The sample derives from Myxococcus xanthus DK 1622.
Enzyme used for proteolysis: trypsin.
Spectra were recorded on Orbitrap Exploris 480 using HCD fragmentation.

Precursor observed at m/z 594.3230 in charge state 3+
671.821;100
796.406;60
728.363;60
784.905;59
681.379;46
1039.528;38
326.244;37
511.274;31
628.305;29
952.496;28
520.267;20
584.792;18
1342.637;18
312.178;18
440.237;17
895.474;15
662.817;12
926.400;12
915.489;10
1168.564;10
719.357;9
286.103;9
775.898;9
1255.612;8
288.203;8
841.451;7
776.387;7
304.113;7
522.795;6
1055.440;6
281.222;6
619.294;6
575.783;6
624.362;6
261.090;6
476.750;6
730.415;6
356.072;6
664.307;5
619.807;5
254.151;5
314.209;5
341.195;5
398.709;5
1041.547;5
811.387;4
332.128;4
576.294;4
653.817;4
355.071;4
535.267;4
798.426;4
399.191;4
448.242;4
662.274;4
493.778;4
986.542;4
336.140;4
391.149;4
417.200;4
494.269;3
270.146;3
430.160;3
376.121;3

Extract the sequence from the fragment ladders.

The precursor at m/z 594.3230, charge 3+, has a neutral mass of 1779.947 Da.

The y series goes from the C-terminus, and its starting value is water plus a proton (19.018):
y2 312.178: +293.160 = perhaps H + R (order unknown)
y3 440.237: +128.059 = Q
y4 511.274: +71.037 = A
y5 624.362: +113.088 = L/I
y6 681.379: +57.017 = G
y7 796.406: +115.027 = D
y8 895.474: +99.068 = V
y9 952.496: +57.022 = G
y10 1039.528: +87.032 = S
y11 1168.564: +129.036 = E
y12 1255.612: +87.048 = S
y13 1342.637: +87.025 = S
Final y -> MH+: 438.32 = an unassigned stretch

Result: {438.32}SSESGVDGLAQ{293.160}, incomplete where a mass is shown. I and L are not distinguished.

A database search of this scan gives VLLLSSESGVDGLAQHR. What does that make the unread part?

- VLLL: calculated 438.321, observed 438.32
- HR: calculated 293.160, observed 293.160
The whole peptide comes to 1779.948 Da, against 1779.947 measured.

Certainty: secure
Interpreted peaks:
  671.821 y13^2
  796.406 y7
  728.363 y14^2
  784.905 y15^2
  681.379 y6
  1039.528 y10
  326.244 b3
  511.274 y4
  628.305 y12^2
  952.496 y9
  520.267 y10^2
  584.792 y11^2
  1342.637 y13
  312.178 y2
  440.237 y3
  895.474 y8
  662.817 y13-H2O^2
  1168.564 y11
  719.357 y14-H2O^2
  286.103 internal-SSE-H2O
  775.898 y15-H2O^2
  1255.612 y12
  841.451 y16^2
  776.387 y15-NH3^2
  304.113 internal-SSE
  619.294 y12-H2O^2
  575.783 y11-H2O^2
  624.362 y5
  476.750 y9^2
  314.209 internal-LLS
  341.195 y6^2
  398.709 y7^2
  448.242 y8^2
  391.149 internal-SSES
  417.200 internal-LSSE